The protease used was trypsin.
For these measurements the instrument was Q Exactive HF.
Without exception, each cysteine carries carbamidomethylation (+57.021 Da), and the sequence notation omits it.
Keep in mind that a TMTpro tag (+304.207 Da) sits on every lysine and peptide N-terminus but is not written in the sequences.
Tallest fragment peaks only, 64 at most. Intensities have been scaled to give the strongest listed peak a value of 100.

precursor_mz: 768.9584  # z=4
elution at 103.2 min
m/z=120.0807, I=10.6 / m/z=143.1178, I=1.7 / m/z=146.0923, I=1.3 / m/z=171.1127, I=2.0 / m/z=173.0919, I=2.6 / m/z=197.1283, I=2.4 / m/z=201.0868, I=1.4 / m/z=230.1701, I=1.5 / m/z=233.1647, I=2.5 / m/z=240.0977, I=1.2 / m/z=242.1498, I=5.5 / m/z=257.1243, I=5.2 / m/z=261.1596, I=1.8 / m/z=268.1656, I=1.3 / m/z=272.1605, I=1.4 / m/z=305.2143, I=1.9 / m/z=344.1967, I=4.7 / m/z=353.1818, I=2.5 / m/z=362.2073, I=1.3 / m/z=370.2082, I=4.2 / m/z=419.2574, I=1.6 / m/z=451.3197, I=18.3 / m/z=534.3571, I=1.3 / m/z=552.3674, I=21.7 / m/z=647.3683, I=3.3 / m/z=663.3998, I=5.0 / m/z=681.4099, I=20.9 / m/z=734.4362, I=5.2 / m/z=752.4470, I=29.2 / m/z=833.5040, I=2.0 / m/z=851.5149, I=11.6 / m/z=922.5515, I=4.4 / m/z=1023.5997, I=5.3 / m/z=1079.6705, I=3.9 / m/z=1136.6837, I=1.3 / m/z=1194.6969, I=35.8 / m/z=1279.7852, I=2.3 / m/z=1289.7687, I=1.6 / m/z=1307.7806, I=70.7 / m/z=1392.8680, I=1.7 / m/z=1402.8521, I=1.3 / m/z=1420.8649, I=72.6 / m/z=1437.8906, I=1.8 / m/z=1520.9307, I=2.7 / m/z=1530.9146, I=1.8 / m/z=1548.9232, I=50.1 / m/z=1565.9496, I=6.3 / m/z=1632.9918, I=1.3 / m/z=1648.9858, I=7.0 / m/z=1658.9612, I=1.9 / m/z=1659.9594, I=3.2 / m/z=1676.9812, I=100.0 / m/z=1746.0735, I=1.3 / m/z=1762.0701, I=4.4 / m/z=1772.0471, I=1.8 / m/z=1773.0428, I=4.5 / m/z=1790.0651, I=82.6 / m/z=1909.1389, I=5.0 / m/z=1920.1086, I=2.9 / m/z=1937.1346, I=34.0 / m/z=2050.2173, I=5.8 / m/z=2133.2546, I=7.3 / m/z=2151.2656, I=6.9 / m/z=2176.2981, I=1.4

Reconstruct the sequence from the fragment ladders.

The neutral mass of the precursor (m/z 768.9584, 4+) is 3071.804 Da.

The y series goes from the C-terminus, and its starting value is water plus a proton (19.018):
y1 451.3197: +432.3019 = K(+304.21)
y2 552.3674: +101.0477 = T
y3 681.4099: +129.0425 = E
y4 752.4470: +71.0371 = A
y5 851.5149: +99.0679 = V
y6 922.5515: +71.0366 = A
y7 1023.5997: +101.0482 = T
y8 1136.6837: +113.0840 = L/I
Delta (MH+ - last y): 1936.13 = a gap that this step does not resolve

Stepping through the b ions from the N-terminus, beginning from a proton (1.007):
b1 419.2574: +418.2501 = N with the terminal +304.21
b3 647.3683: +228.1109 = possibly D + L/I, or E + V, or M + P (order not shown)
b4 1079.6705: +432.3022 = K(+304.21)
b5 1194.6969: +115.0264 = D
b6 1307.7806: +113.0837 = L/I
b7 1420.8649: +113.0843 = L/I
b8 1548.9232: +128.0583 = Q
b9 1676.9812: +128.0580 = Q
b10 1790.0651: +113.0839 = L/I
b11 1937.1346: +147.0695 = F
b12 2050.2173: +113.0827 = L/I
b13 2151.2656: +101.0483 = T

So far the sequence reads N[gap 228.1109]KDLLQQLFLTAVAETK, with masses in place of the unread parts. L is written for L/I.

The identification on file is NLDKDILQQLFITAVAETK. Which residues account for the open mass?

Gap 228.1109 -> LD (228.111)
Whole peptide: calculated 3071.805 Da, measured 3071.804.

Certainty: 99%
Assigned peaks: y1 at 451.32 | y2 at 552.37 | y3 at 681.41 | y4 at 752.45 | y5 at 851.51 | y6 at 922.55 | y7 at 1023.60 | y8 at 1136.68 | b1 at 419.26 | b3 at 647.37 | b4 at 1079.67 | b5 at 1194.70 | b6 at 1307.78 | b7 at 1420.86 | b8 at 1548.92 | b9 at 1676.98 | b10 at 1790.07 | b11 at 1937.13 | b12 at 2050.22 | b13 at 2151.27 | y2-H2O at 534.36 | y3-H2O at 663.40 | y4-H2O at 734.44 | y5-H2O at 833.50 | b6-H2O at 1289.77 | b7-H2O at 1402.85 | b8-H2O at 1530.91 | b9-H2O at 1658.96 | b9-NH3 at 1659.96 | b10-H2O at 1772.05 | b10-NH3 at 1773.04 | b11-NH3 at 1920.11 | b13-H2O at 2133.25 | a6 at 1279.79 | a7 at 1392.87 | a8 at 1520.93 | a9 at 1648.99 | a10 at 1762.07 | a11 at 1909.14 | int. AV-CO at 143.12 | int. AV at 171.11 | int. TA at 173.09 | int. AE at 201.09 | int. LF-CO at 233.16 | int. LQ at 242.15 | int. QQ at 257.12 | int. LF at 261.16 | int. TAV at 272.16 | int. FIT-H2O at 344.20 | int. FIT at 362.21 | int. LQQ at 370.21 | immonium F at 120.08 | intact tag at 305.21